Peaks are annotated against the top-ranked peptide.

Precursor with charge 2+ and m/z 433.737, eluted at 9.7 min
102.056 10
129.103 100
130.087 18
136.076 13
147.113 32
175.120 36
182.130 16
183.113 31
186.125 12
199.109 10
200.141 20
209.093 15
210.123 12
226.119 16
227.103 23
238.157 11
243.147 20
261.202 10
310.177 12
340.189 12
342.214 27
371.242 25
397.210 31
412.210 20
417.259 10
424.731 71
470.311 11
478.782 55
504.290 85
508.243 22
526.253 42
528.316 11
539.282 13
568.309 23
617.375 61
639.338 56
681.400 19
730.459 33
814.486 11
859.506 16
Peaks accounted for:
m/z 147.113: y1 +K
m/z 310.177: y2 +Y
m/z 397.210: y3 +S
m/z 526.253: y4 +E
m/z 639.338: y5 +I
m/z 129.103: y1-H2O
m/z 130.087: y1-NH3
m/z 508.243: y4-H2O
m/z 210.123: b2-H2O
m/z 539.282: b5-H2O
m/z 200.141: a2
m/z 424.731: prec-H2O++
m/z 102.056: E immonium
m/z 136.076: Y immonium
Suggested sequence: QVIESYK
Conf.: near certain, 99%
Other contenders: none
Modified residues: none
Molecular formula: C39H63N9O13
Calculated mass: 865.4545 Da
Matched intensity: 42%
Organism: Acididesulfobacillus acetoxydans
Order not shown by the fragments: Q1-V2
Probable second peptide in the scan: NKVPEILSNKR, 3+, precursor 433.26. Ions: y1 175.120, b2 243.147, b3 342.214, y3 417.259, y4 504.290, b5 568.309, y5 617.375, b6 681.400, y6 730.459, y7 859.506

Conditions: Sampled organism(s): Acididesulfobacillus acetoxydans. Sample details: strain: DSM 29876; material: cells; medium: anoxic basal medium with glycerol and yeast extract; time: mid-exponential phase; treatment: nitrate as electron acceptor (20 mM nitrate). Cleaved with trypsin. Acquisition details: instrument Orbitrap Exploris 480, fragmentation HCD.